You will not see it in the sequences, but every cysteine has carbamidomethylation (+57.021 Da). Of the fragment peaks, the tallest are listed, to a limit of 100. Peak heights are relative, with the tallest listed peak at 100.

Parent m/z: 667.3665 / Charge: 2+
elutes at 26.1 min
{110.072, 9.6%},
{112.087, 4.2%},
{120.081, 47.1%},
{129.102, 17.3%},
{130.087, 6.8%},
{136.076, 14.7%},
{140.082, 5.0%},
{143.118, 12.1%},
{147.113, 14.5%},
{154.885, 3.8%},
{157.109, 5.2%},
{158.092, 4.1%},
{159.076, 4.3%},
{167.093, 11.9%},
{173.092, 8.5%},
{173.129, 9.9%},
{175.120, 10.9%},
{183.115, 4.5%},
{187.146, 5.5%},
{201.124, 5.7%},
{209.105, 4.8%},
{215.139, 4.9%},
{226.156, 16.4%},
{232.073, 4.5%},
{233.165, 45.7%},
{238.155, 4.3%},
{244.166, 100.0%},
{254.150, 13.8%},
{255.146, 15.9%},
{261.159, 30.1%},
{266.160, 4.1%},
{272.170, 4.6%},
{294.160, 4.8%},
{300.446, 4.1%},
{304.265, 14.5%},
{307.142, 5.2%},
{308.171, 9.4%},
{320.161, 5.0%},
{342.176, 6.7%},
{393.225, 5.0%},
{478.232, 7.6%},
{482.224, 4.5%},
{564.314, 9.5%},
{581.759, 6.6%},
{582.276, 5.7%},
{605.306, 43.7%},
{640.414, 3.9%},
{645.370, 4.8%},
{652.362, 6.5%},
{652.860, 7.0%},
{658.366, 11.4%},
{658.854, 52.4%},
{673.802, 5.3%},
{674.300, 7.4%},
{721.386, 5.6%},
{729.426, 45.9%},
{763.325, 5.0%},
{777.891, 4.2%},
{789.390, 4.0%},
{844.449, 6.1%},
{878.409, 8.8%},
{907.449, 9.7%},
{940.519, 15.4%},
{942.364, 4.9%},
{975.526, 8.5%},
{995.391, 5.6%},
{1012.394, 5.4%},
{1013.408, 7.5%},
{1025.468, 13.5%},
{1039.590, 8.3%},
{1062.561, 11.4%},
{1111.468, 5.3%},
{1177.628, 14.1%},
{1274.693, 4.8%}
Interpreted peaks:
- immonium R-17, 112.087
- immonium Y, 136.076
- y1-18, 157.109
- y1-17, 158.092
- y1, 175.120
- y2-17, 255.146
- y2, 272.170
- y3-17, 342.176
- b5, 605.306
- p-18^2, 658.366
- p-17^2, 658.854
- y7, 729.426
- y8, 844.449
- b9, 975.526
- b10, 1062.561
- y11, 1177.628
Likeliest peptide: RYVADALSVSPR (confident, 99%)
Mods: none
Theoretical neutral mass: 1332.7150 Da
Intensity explained: 30%
From protein: L-lactate dehydrogenase (TGGT1_232350, A0A125YWC8)
Organism: Toxoplasma gondii

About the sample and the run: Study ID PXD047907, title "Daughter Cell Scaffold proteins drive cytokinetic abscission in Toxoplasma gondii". The analysed material came from Toxoplasma gondii GT1. The sample: material: tachyzoites. Protein cleavage by trypsin. Instrument = Q Exactive.